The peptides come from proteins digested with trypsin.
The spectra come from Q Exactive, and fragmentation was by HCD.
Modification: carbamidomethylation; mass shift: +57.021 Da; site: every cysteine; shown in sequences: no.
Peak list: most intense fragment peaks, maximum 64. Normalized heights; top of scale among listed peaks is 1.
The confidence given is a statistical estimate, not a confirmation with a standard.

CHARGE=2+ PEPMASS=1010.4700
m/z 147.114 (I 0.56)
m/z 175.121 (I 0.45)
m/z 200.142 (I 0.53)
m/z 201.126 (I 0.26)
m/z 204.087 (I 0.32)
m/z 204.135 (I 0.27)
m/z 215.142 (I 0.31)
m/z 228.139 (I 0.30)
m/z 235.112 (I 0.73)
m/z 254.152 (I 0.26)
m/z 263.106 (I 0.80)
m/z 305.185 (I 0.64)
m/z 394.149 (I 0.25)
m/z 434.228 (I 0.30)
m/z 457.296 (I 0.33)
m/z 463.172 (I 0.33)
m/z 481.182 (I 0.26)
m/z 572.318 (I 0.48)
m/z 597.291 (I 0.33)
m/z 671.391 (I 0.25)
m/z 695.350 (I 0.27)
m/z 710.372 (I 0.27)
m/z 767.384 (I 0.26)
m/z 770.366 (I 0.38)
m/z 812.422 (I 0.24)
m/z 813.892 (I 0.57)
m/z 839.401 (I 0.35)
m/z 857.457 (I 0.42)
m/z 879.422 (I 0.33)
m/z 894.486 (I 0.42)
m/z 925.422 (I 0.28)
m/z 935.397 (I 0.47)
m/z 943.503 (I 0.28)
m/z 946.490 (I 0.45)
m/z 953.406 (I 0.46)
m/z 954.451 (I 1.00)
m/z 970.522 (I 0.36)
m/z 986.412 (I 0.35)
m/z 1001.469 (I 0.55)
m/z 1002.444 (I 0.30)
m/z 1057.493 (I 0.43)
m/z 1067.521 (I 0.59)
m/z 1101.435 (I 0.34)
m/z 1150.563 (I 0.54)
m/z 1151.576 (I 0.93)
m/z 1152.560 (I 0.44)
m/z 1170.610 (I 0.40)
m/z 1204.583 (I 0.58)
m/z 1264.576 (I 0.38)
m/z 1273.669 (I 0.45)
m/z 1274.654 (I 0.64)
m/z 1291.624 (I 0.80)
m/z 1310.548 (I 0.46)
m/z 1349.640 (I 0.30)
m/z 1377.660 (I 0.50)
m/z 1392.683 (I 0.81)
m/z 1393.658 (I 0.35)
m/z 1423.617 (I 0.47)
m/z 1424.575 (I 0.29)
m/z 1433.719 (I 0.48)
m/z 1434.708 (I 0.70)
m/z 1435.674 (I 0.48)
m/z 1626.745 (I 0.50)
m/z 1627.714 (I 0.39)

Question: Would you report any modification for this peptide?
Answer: Nope.

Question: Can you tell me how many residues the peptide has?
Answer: Residues: 17.

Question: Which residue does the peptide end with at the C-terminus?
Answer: That is lysine (K).

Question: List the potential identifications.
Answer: {"DFMSFTSHIDELYESAK": "very strong"}

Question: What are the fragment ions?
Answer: y1 at 147.114, y2-H2O at 200.142, y2-NH3 at 201.126, a2 at 235.112, b2 at 263.106, y3 at 305.185, b3 at 394.149, y4 at 434.228, b4-H2O at 463.172, b4 at 481.182, y5 at 597.291, y6 at 710.372, y13^2 at 770.366, y14^2 at 813.892, y7 at 839.401, y15^2 at 879.422, b8-H2O at 935.397, b8 at 953.406, y8 at 954.451, precursor-H2O^2 at 1001.469, y9 at 1067.521, y10 at 1204.583, y11 at 1291.624, b11 at 1310.548, y12 at 1392.683, b12 at 1423.617, y14 at 1626.745

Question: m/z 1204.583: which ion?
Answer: What appears at m/z 1204.583 is y10, namely the last 10 residues (HIDELYESAK), charge 1+.

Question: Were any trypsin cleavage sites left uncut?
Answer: No missed cleavages.

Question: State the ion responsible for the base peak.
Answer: Peak at m/z 954.451, assigned y8: the last 8 residues (DELYESAK), charge 1+.